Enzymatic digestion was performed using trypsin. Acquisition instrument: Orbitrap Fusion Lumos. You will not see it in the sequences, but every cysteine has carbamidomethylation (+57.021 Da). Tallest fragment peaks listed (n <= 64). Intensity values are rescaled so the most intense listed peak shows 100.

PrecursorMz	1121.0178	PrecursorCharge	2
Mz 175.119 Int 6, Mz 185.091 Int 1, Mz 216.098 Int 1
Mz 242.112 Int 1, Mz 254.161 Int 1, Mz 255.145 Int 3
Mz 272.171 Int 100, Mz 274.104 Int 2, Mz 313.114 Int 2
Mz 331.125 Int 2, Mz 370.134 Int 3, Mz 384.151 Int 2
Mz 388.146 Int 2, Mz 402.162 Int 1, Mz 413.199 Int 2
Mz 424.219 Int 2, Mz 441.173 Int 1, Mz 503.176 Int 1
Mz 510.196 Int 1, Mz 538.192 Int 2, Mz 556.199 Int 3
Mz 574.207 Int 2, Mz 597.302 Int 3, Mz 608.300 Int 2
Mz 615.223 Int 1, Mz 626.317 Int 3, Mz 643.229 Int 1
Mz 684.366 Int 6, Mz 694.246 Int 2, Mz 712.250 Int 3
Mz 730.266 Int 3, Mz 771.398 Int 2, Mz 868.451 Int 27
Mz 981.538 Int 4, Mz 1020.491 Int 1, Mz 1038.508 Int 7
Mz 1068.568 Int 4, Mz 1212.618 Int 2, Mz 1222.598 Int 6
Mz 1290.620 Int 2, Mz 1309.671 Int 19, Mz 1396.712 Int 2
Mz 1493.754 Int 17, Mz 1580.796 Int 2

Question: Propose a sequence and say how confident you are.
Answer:
* ADGGTGDSSPSPGSSLPSPLSDPR (confidence 99%)

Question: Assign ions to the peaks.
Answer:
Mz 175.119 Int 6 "y1", Mz 185.091 Int 1 "int. SP", Mz 216.098 Int 1 "a3"
Mz 242.112 Int 1 "int. SPG", Mz 254.161 Int 1 "y2-18", Mz 255.145 Int 3 "y2-17"
Mz 272.171 Int 100 "y2", Mz 274.104 Int 2 "int. TGD", Mz 313.114 Int 2 "n/a"
Mz 331.125 Int 2 "int. DGGT", Mz 370.134 Int 3 "n/a", Mz 384.151 Int 2 "b5-18"
Mz 388.146 Int 2 "n/a", Mz 402.162 Int 1 "b5", Mz 413.199 Int 2 "int. PLSD"
Mz 424.219 Int 2 "n/a", Mz 441.173 Int 1 "b6-18", Mz 503.176 Int 1 "n/a"
Mz 510.196 Int 1 "n/a", Mz 538.192 Int 2 "n/a", Mz 556.199 Int 3 "b7-18"
Mz 574.207 Int 2 "b7", Mz 597.302 Int 3 "n/a", Mz 608.300 Int 2 "n/a"
Mz 615.223 Int 1 "n/a", Mz 626.317 Int 3 "n/a", Mz 643.229 Int 1 "b8-18"
Mz 684.366 Int 6 "y6", Mz 694.246 Int 2 "n/a", Mz 712.250 Int 3 "n/a"
Mz 730.266 Int 3 "b9-18", Mz 771.398 Int 2 "y7", Mz 868.451 Int 27 "y8"
Mz 981.538 Int 4 "y9", Mz 1020.491 Int 1 "n/a", Mz 1038.508 Int 7 "n/a"
Mz 1068.568 Int 4 "y10", Mz 1212.618 Int 2 "y12", Mz 1222.598 Int 6 "n/a"
Mz 1290.620 Int 2 "n/a", Mz 1309.671 Int 19 "y13", Mz 1396.712 Int 2 "y14"
Mz 1493.754 Int 17 "y15", Mz 1580.796 Int 2 "y16"

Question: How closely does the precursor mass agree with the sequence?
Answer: The mass error is +0.8 ppm, as the calculated m/z is 1121.0169.

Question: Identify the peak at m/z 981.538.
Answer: m/z 981.538 is due to y9, that is, the last 9 residues (LPSPLSDPR), charge 1+.

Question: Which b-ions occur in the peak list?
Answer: b5 and b7.

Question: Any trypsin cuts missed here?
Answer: There are none.